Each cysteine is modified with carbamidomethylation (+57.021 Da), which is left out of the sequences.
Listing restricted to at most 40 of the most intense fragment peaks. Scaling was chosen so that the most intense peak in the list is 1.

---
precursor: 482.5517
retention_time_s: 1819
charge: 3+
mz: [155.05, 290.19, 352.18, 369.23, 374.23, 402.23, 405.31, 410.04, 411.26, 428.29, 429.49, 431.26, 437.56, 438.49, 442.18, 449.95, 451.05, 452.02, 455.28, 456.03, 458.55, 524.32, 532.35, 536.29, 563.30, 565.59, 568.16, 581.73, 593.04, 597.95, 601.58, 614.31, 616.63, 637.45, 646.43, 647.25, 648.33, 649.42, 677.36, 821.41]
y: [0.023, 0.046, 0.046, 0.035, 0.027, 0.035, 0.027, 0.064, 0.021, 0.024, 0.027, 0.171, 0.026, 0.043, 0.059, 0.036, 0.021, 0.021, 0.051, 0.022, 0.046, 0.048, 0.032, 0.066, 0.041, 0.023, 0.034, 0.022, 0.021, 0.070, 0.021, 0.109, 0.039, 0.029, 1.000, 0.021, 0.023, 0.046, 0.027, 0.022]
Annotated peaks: 374.23: y4 | 568.16: y6 | 524.32: y11^2 | 597.95: y12^2 | 646.43: y13^2 | 155.05: b2
Likeliest peptide: GPPM(+15.99)MGAGYGHGAAR
Confidence: toss-up
Other possibilities: GPPMM(+15.99)GAGYGHGAAR, toss-up

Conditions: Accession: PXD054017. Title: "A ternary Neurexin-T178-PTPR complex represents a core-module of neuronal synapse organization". The study covers Mus musculus and Rattus norvegicus. Digestion enzyme: trypsin. Fragments were measured at unit resolution, so match them within 0.5 m/z.